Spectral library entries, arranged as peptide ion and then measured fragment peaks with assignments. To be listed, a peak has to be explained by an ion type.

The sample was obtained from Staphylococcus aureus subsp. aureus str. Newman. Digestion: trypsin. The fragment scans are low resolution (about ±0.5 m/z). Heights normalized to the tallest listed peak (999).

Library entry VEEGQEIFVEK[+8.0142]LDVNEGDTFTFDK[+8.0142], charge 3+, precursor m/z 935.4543
672.4 76 = b6; 763.1 166 = b13++; 766.4 146 = y6
768.4 61 = b7-NH3; 785.4 165 = b7; 822.9 177 = y14++
863.5 100 = y7-H2O; 878.7 99 = y15-H2O++; 902.8 170 = y23+++
1010.9 999 = y17++; 1067.3 682 = y18++ or y9; 1132.0 394 = y19++
1132.6 102 = a10; 1160.7 107 = b10; 1181.7 446 = y10
1182.6 213 = y10 isotope; 1195.9 234 = y20++; 1224.5 477 = y21++
1289.0 947 = y22++; 1353.5 78 = y23++; 1395.7 96 = y12
1508.7 73 = y13
Estimated confidence: 99%